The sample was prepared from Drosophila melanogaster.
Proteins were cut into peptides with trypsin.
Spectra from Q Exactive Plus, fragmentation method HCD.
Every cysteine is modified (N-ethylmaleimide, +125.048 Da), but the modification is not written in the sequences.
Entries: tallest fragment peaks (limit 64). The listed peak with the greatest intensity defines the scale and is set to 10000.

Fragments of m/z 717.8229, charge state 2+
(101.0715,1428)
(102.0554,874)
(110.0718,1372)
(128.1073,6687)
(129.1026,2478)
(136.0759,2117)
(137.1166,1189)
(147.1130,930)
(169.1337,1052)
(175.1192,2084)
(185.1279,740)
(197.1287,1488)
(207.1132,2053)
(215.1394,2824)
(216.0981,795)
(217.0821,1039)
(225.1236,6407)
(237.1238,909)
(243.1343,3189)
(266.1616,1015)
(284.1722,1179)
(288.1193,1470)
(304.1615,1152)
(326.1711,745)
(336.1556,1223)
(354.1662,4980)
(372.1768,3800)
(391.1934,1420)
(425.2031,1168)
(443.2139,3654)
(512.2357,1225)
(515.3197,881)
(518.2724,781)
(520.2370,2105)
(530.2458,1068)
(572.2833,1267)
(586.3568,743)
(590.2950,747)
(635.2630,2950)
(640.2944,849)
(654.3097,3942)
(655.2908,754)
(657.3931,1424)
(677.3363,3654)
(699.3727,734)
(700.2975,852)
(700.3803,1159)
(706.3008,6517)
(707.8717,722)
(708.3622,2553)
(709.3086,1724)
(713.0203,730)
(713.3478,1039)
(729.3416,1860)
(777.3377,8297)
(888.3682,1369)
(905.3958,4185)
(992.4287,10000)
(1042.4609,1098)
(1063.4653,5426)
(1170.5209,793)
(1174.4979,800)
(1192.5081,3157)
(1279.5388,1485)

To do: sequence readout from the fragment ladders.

Since the precursor at m/z 717.8229 has charge 2+, its neutral mass is 1433.631 Da.

y ions, from the C-terminus, starting at water plus a proton (19.018):
y1 175.1192: +156.1014 = R
y2 304.1615: +129.0423 = E
y3 391.1934: +87.0319 = S
y4 520.2370: +129.0436 = E
y5 635.2630: +115.0260 = D
y6 706.3008: +71.0378 = A
y7 777.3377: +71.0369 = A
y8 905.3958: +128.0581 = Q
y9 992.4287: +87.0329 = S
y10 1063.4653: +71.0366 = A
y11 1192.5081: +129.0428 = E
y12 1279.5388: +87.0307 = S
What is left from the last y ion to MH+: 155.10 = L/I with the terminal +42.01

b series, read from the N-terminus, starting from a proton (1.007):
b2 243.1343: +242.1270 = a mass that would fit E + L/I, or K + N
b3 372.1768: +129.0425 = E
b4 443.2139: +71.0371 = A
b5 530.2458: +87.0319 = S
b7 729.3416: +199.0958 = a mass that would fit A + Q

So the match is (+42.01)-LSEASQAADESER, and its mass works out to 1433.627 Da. These steps cannot tell L from I.

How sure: probable
Assignments: 101.0715 imm Q; 102.0554 imm E; 128.1073 a1; 175.1192 y1; 215.1394 a2; 216.0981 int(SQ); 217.0821 int(SE); 225.1236 b2-H2O; 243.1343 b2; 288.1193 int(SEA); 304.1615 y2; 354.1662 b3-H2O; 372.1768 b3; 391.1934 y3; 425.2031 b4-H2O; 443.2139 b4; 512.2357 b5-H2O; 520.2370 y4; 530.2458 b5; 635.2630 y5; 640.2944 b6-H2O; 706.3008 y6; 709.3086 precursor-NH3++; 729.3416 b7; 777.3377 y7; 888.3682 y8-NH3; 905.3958 y8; 992.4287 y9; 1063.4653 y10; 1174.4979 y11-H2O; 1192.5081 y11; 1279.5388 y12